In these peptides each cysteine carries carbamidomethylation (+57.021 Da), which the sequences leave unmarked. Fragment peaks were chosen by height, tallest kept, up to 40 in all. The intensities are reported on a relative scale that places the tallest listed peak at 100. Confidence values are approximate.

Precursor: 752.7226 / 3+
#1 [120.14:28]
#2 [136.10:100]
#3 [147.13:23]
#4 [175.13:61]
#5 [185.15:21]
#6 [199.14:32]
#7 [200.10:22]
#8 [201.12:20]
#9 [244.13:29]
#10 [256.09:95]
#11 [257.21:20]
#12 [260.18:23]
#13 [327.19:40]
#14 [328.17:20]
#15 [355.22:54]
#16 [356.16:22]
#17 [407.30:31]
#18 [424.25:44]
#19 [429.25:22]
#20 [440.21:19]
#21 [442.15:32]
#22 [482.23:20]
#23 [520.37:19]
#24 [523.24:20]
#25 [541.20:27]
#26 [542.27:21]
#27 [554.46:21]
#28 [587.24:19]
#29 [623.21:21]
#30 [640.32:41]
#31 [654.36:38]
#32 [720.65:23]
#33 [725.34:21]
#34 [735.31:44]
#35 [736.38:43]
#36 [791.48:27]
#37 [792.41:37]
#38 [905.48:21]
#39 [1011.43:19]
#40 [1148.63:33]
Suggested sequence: (+26.02)-DGGVSYQNYVNELASLLFLK (high, 90%)
Modified residues: an acetaldehyde adduct on the N-terminus
Calculated monoisotopic mass: 2255.1474 Da
Error: -0.6 ppm
Share of listed intensity explained: 46%
Backbone bonds with an ion: 10 of 19
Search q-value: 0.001
Stretches of unproven order: D1-G2, Y6-L13, S15-L16
Labelled peaks: {"136.10": "imm Y", "256.09": "b(3)", "355.22": "b(4)", "424.25": "b(5)-H2O or b(8) 2+", "327.19": "a(4)", "442.15": "b(5)", "199.14": "b(2)", "407.30": "y(3)", "120.14": "imm F", "791.48": "y(7)", "260.18": "y(2)", "720.65": "y(6)", "147.13": "y(1)", "520.37": "y(4)", "587.24": "b(6)-H2O"}

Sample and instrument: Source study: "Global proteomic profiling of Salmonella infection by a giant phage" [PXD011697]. The sample: organism: Salmonella enterica serovar Typhimurium; material: cells; medium: M9CA medium with glucose. The digestion used trypsin. Instrument of acquisition: Orbitrap Fusion Lumos. The fragment scans are low resolution (about ±0.5 m/z).